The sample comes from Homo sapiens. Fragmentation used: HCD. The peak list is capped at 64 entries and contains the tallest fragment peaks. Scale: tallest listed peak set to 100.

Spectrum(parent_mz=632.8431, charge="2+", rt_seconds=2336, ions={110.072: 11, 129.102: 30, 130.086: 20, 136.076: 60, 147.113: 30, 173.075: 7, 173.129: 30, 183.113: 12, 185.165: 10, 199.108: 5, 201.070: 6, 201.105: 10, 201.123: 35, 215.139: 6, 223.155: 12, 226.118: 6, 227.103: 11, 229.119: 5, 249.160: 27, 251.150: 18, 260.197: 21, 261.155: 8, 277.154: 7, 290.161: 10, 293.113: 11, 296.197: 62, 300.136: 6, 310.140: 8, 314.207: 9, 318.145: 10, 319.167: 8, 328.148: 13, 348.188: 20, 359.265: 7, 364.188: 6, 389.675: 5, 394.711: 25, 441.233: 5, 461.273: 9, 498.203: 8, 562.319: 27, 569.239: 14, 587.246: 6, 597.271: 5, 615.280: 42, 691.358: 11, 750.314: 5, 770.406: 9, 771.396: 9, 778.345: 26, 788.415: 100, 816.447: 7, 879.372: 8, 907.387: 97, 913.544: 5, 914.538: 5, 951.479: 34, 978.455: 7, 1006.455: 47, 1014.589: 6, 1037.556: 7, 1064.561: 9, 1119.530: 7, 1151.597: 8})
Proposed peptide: ISIYPETLSNK
Match confidence: 0.99
Mods: none | Share of listed intensity explained: 58% | Bond coverage: 10 of 10 | Protein match: Synaptotagmin-11 (SYT11, Q9BT88) | Protein positions: 62-72
Interpreted peaks: 129.102 -> y1-H2O+, 130.086 -> y1-NH3+, 136.076 -> imm Y, 147.113 -> y1+, 173.129 -> a2+, 183.113 -> b2-H2O+, 199.108 -> PE-CO internal, 201.123 -> b2+, 215.139 -> TL internal, 227.103 -> PE internal, 249.160 -> IY-CO internal, 261.155 -> y2+, 277.154 -> IY internal, 296.197 -> b3-H2O+, 310.140 -> PET-H2O internal, 314.207 -> b3+, 328.148 -> PET internal, 348.188 -> y3+, 364.188 -> SIY internal, 394.711 -> y7++, 441.233 -> PETL internal, 461.273 -> y4+, 562.319 -> y5+, 691.358 -> y6+, 770.406 -> y7-H2O+, 771.396 -> y7-NH3+, 788.415 -> y7+, 951.479 -> y8+, 1064.561 -> y9+, 1151.597 -> y10+